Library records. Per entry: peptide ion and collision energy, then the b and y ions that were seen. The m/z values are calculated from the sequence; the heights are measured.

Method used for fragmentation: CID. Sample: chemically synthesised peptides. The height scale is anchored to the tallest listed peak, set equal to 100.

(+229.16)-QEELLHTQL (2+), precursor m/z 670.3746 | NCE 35
BEGIN PEAKS
m/z 260.160 (I 3) <y2>
m/z 358.229 (I 2) <b1>
m/z 361.208 (I 12) <y3>
m/z 487.271 (I 9) <b2>
m/z 490.274 (I 68) <b6²⁺>
m/z 491.764 (I 2) <y8²⁺>
m/z 498.267 (I 29) <y4>
m/z 540.798 (I 81) <b7²⁺>
m/z 604.827 (I 96) <b8²⁺>
m/z 611.351 (I 8) <y5>
m/z 616.314 (I 17) <b3>
m/z 724.435 (I 5) <y6>
m/z 729.398 (I 30) <b4>
m/z 842.482 (I 100) <b5>
m/z 853.478 (I 4) <y7>
m/z 979.541 (I 51) <b6>
m/z 982.520 (I 2) <y8>
m/z 1080.589 (I 14) <b7>
END PEAKS

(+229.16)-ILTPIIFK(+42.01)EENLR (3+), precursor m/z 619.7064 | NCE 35
BEGIN PEAKS
m/z 175.119 (I 5) <y1>
m/z 201.627 (I 2) <y3²⁺>
m/z 288.203 (I 22) <y2>
m/z 343.254 (I 9) <b1>
m/z 402.246 (I 23) <y3>
m/z 415.722 (I 53) <y6²⁺>
m/z 456.338 (I 3) <b2>
m/z 489.256 (I 87) <y7²⁺>
m/z 531.289 (I 31) <y4>
m/z 545.798 (I 54) <y8²⁺>
m/z 557.386 (I 9) <b3>
m/z 599.394 (I 53) <b8²⁺>
m/z 602.340 (I 100) <y9²⁺>
m/z 650.867 (I 16) <y10²⁺>
m/z 660.331 (I 69) <y5>
m/z 663.915 (I 49) <b9²⁺>
m/z 728.437 (I 9) <b10²⁺>
m/z 757.932 (I 3) <y12²⁺>
m/z 767.523 (I 68) <b5>
m/z 785.458 (I 15) <b11²⁺>
m/z 830.437 (I 30) <y6>
m/z 842.000 (I 93) <b12²⁺>
m/z 880.607 (I 82) <b6>
m/z 977.505 (I 16) <y7>
m/z 1027.675 (I 20) <b7>
m/z 1090.589 (I 8) <y8>
m/z 1197.781 (I 3) <b8>
END PEAKS

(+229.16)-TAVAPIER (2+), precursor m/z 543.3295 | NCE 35
BEGIN PEAKS
m/z 175.119 (I 30) <y1>
m/z 304.162 (I 4) <y2>
m/z 331.218 (I 21) <b1>
m/z 378.224 (I 1) <y7²⁺>
m/z 402.255 (I 25) <b2>
m/z 417.246 (I 1) <y3>
m/z 501.323 (I 48) <b3>
m/z 514.298 (I 19) <y4>
m/z 572.361 (I 100) <b4>
m/z 585.336 (I 27) <y5>
m/z 669.413 (I 6) <b5>
m/z 684.404 (I 27) <y6>
m/z 755.441 (I 47) <y7>
m/z 782.497 (I 38) <b6>
m/z 911.540 (I 70) <b7>
END PEAKS

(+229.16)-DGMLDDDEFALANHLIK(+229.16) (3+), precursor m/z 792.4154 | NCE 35
BEGIN PEAKS
m/z 245.184 (I 2) <y2²⁺>
m/z 345.197 (I 9) <b1>
m/z 370.255 (I 12) <y4²⁺>
m/z 376.276 (I 68) <y1>
m/z 402.219 (I 2) <b2>
m/z 427.276 (I 9) <y5²⁺>
m/z 462.795 (I 4) <y6²⁺>
m/z 489.360 (I 94) <y2>
m/z 519.337 (I 8) <y7²⁺>
m/z 533.259 (I 11) <b3>
m/z 554.856 (I 9) <y8²⁺>
m/z 602.444 (I 87) <y3>
m/z 628.390 (I 9) <y9²⁺>
m/z 646.343 (I 16) <b4>
m/z 692.911 (I 25) <y10²⁺>
m/z 739.503 (I 46) <y4>
m/z 750.425 (I 23) <y11²⁺>
m/z 761.370 (I 42) <b5>
m/z 807.938 (I 4) <y12²⁺>
m/z 853.546 (I 32) <y5>
m/z 865.452 (I 15) <y13²⁺>
m/z 876.397 (I 16) <b6>
m/z 887.401 (I 100) <b14²⁺>
m/z 921.994 (I 13) <y14²⁺>
m/z 924.583 (I 34) <y6>
m/z 943.943 (I 59) <b15²⁺>
m/z 987.514 (I 7) <y15²⁺>
m/z 991.424 (I 42) <b7>
m/z 1000.485 (I 44) <b16²⁺>
m/z 1016.025 (I 12) <y16²⁺>
m/z 1037.667 (I 13) <y7>
m/z 1108.704 (I 15) <y8>
m/z 1120.467 (I 60) <b8>
m/z 1267.535 (I 17) <b9>
m/z 1338.572 (I 33) <b10>
m/z 1451.656 (I 12) <b11>
m/z 1522.693 (I 13) <b12>
m/z 1636.736 (I 20) <b13>
END PEAKS

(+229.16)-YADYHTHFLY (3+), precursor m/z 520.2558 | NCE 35
BEGIN PEAKS
m/z 182.081 (I 12) <y1>
m/z 295.165 (I 6) <y2>
m/z 393.234 (I 4) <b1>
m/z 409.203 (I 2) <y6²⁺>
m/z 440.214 (I 3) <b5²⁺>
m/z 442.234 (I 3) <y3>
m/z 464.271 (I 1) <b2>
m/z 490.735 (I 65) <y7²⁺>
m/z 559.267 (I 29) <b7²⁺>
m/z 579.293 (I 45) <y4>
m/z 632.801 (I 87) <b8²⁺>
m/z 680.340 (I 13) <y5>
m/z 689.343 (I 100) <b9²⁺>
m/z 742.361 (I 2) <b4>
m/z 817.399 (I 1) <y6>
m/z 980.462 (I 1) <y7>
END PEAKS

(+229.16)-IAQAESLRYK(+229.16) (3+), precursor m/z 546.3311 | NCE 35
BEGIN PEAKS
m/z 270.173 (I 1) <y2²⁺>
m/z 343.254 (I 9) <b1>
m/z 376.276 (I 19) <y1>
m/z 404.766 (I 3) <y4²⁺>
m/z 414.291 (I 8) <b2>
m/z 448.282 (I 76) <y5²⁺>
m/z 512.803 (I 3) <y6²⁺>
m/z 539.339 (I 23) <y2>
m/z 542.350 (I 1) <b3>
m/z 549.827 (I 4) <b8²⁺>
m/z 612.351 (I 6) <y8²⁺>
m/z 613.387 (I 12) <b4>
m/z 631.359 (I 5) <b9²⁺>
m/z 647.869 (I 36) <y9²⁺>
m/z 695.440 (I 2) <y3>
m/z 742.430 (I 100) <b5>
m/z 829.462 (I 7) <b6>
m/z 895.556 (I 1) <y5>
m/z 942.546 (I 2) <b7>
END PEAKS

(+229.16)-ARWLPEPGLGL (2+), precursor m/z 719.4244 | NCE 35
BEGIN PEAKS
m/z 301.207 (I 1) <b1>
m/z 302.207 (I 2) <y3>
m/z 359.229 (I 1) <y4>
m/z 427.266 (I 5) <b5²⁺>
m/z 456.282 (I 64) <y5>
m/z 457.308 (I 8) <b2>
m/z 491.787 (I 45) <b6²⁺>
m/z 540.314 (I 10) <b7²⁺>
m/z 568.824 (I 54) <b8²⁺>
m/z 625.366 (I 68) <b9²⁺>
m/z 643.388 (I 7) <b3>
m/z 653.877 (I 53) <b10²⁺>
m/z 682.377 (I 14) <y7>
m/z 756.472 (I 39) <b4>
m/z 795.461 (I 3) <y8>
m/z 853.525 (I 3) <b5>
m/z 981.540 (I 8) <y9>
m/z 982.567 (I 100) <b6>
m/z 1136.641 (I 13) <b8>
m/z 1137.641 (I 3) <y10>
m/z 1249.725 (I 4) <b9>
m/z 1306.747 (I 1) <b10>
END PEAKS

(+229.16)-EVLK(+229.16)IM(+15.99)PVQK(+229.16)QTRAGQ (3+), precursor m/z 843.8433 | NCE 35
BEGIN PEAKS
m/z 359.213 (I 29) <b1>
m/z 431.236 (I 16) <y4>
m/z 458.281 (I 23) <b2>
m/z 464.815 (I 52) <b4²⁺>
m/z 509.304 (I 6) <y7²⁺>
m/z 521.357 (I 87) <b5²⁺>
m/z 532.284 (I 13) <y5>
m/z 571.365 (I 23) <b3>
m/z 573.333 (I 16) <y8²⁺>
m/z 594.875 (I 55) <b6²⁺>
m/z 622.867 (I 10) <y9²⁺>
m/z 643.401 (I 10) <b7²⁺>
m/z 660.342 (I 32) <y6>
m/z 671.394 (I 90) <y10²⁺>
m/z 692.936 (I 26) <b8²⁺>
m/z 744.911 (I 35) <y11²⁺>
m/z 756.965 (I 39) <b9²⁺>
m/z 801.453 (I 100) <y12²⁺>
m/z 928.623 (I 26) <b4>
m/z 935.594 (I 13) <b10²⁺>
m/z 980.082 (I 16) <y13²⁺>
m/z 999.623 (I 13) <b11²⁺>
m/z 1017.600 (I 23) <y7>
m/z 1036.624 (I 29) <y14²⁺>
m/z 1041.707 (I 23) <b5>
m/z 1050.147 (I 6) <b12²⁺>
m/z 1086.159 (I 32) <y15²⁺>
m/z 1128.198 (I 10) <b13²⁺>
m/z 1145.659 (I 74) <y8>
m/z 1188.743 (I 61) <b6>
m/z 1192.227 (I 10) <b15²⁺>
m/z 1244.727 (I 6) <y9>
m/z 1341.780 (I 61) <y10>
m/z 1384.864 (I 6) <b8>
m/z 1488.815 (I 6) <y11>
m/z 1601.900 (I 3) <y12>
END PEAKS

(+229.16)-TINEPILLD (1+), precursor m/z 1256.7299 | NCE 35
BEGIN PEAKS
m/z 444.302 (I 12) <b2>
m/z 558.345 (I 23) <b3>
m/z 570.350 (I 2) <y5>
m/z 687.387 (I 100) <b4>
m/z 784.440 (I 12) <b5>
m/z 897.524 (I 40) <b6>
m/z 1010.608 (I 58) <b7>
m/z 1123.692 (I 29) <b8>
END PEAKS

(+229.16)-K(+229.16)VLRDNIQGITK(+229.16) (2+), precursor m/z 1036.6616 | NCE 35
BEGIN PEAKS
m/z 376.276 (I 15) <y1>
m/z 477.323 (I 25) <y2>
m/z 559.324 (I 3) <y8²⁺>
m/z 587.428 (I 5) <b1>
m/z 590.407 (I 4) <y3>
m/z 637.375 (I 1) <y9²⁺>
m/z 647.429 (I 24) <y4>
m/z 686.497 (I 6) <b2>
m/z 713.451 (I 5) <b8²⁺>
m/z 741.961 (I 14) <b9²⁺>
m/z 743.451 (I 2) <y11²⁺>
m/z 775.488 (I 13) <y5>
m/z 798.503 (I 19) <b10²⁺>
m/z 799.581 (I 14) <b3>
m/z 849.027 (I 46) <b11²⁺>
m/z 888.572 (I 3) <y6>
m/z 955.682 (I 23) <b4>
m/z 1002.615 (I 100) <y7>
m/z 1070.709 (I 72) <b5>
m/z 1117.641 (I 17) <y8>
m/z 1184.752 (I 7) <b6>
m/z 1273.743 (I 12) <y9>
m/z 1297.836 (I 16) <b7>
m/z 1386.827 (I 4) <y10>
m/z 1425.894 (I 33) <b8>
m/z 1482.916 (I 6) <b9>
m/z 1485.895 (I 4) <y11>
m/z 1596.000 (I 17) <b10>
m/z 1697.047 (I 12) <b11>
END PEAKS

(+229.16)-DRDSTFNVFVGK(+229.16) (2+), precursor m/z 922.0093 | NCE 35
BEGIN PEAKS
m/z 345.197 (I 5) <b1>
m/z 376.276 (I 8) <y1>
m/z 433.297 (I 22) <y2>
m/z 501.298 (I 6) <b2>
m/z 532.366 (I 10) <y3>
m/z 533.262 (I 4) <b7²⁺>
m/z 582.796 (I 3) <b8²⁺>
m/z 616.325 (I 23) <b3>
m/z 656.330 (I 7) <b9²⁺>
m/z 679.434 (I 20) <y4>
m/z 703.357 (I 1) <b4>
m/z 705.864 (I 1) <b10²⁺>
m/z 734.375 (I 4) <b11²⁺>
m/z 749.914 (I 100) <y11²⁺>
m/z 778.502 (I 7) <y5>
m/z 804.405 (I 1) <b5>
m/z 892.545 (I 28) <y6>
m/z 951.473 (I 3) <b6>
m/z 1039.614 (I 4) <y7>
m/z 1065.516 (I 5) <b7>
m/z 1140.661 (I 3) <y8>
m/z 1164.585 (I 9) <b8>
m/z 1227.693 (I 32) <y9>
m/z 1311.653 (I 8) <b9>
m/z 1342.720 (I 9) <y10>
m/z 1410.721 (I 12) <b10>
m/z 1467.743 (I 5) <b11>
m/z 1498.822 (I 3) <y11>
END PEAKS

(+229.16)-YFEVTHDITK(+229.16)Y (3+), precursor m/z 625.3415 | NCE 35
BEGIN PEAKS
m/z 503.763 (I 32) <b6²⁺>
m/z 539.339 (I 19) <y2>
m/z 540.302 (I 5) <b2>
m/z 553.806 (I 8) <y7²⁺>
m/z 561.277 (I 100) <b7²⁺>
m/z 617.819 (I 19) <b8²⁺>
m/z 640.387 (I 46) <y3>
m/z 668.343 (I 5) <b9²⁺>
m/z 669.345 (I 14) <b3>
m/z 753.471 (I 35) <y4>
m/z 768.413 (I 14) <b4>
m/z 868.498 (I 32) <y5>
m/z 869.461 (I 41) <b5>
m/z 1005.557 (I 3) <y6>
END PEAKS

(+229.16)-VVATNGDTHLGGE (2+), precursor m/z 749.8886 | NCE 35
BEGIN PEAKS
m/z 329.239 (I 7) <b1>
m/z 375.187 (I 6) <y4>
m/z 428.307 (I 9) <b2>
m/z 499.344 (I 8) <b3>
m/z 500.720 (I 1) <y10²⁺>
m/z 512.246 (I 11) <y5>
m/z 562.799 (I 100) <b9²⁺>
m/z 600.392 (I 5) <b4>
m/z 613.294 (I 45) <y6>
m/z 619.341 (I 82) <b10²⁺>
m/z 647.851 (I 63) <b11²⁺>
m/z 676.362 (I 43) <b12²⁺>
m/z 714.435 (I 9) <b5>
m/z 728.321 (I 13) <y7>
m/z 771.456 (I 4) <b6>
m/z 785.342 (I 3) <y8>
m/z 886.483 (I 86) <b7>
m/z 899.385 (I 3) <y9>
m/z 987.531 (I 54) <b8>
m/z 1000.433 (I 4) <y10>
m/z 1071.470 (I 6) <y11>
m/z 1124.590 (I 12) <b9>
m/z 1170.539 (I 7) <y12>
END PEAKS

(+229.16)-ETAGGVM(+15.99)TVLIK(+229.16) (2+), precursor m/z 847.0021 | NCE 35
BEGIN PEAKS
m/z 359.213 (I 33) <b1>
m/z 376.276 (I 100) <y1>
m/z 489.360 (I 67) <y2>
m/z 531.298 (I 33) <b3>
m/z 602.444 (I 100) <y3>
m/z 744.409 (I 67) <b6>
m/z 802.560 (I 33) <y5>
m/z 1091.560 (I 33) <b9>
m/z 1204.645 (I 33) <b10>
m/z 1317.729 (I 67) <b11>
END PEAKS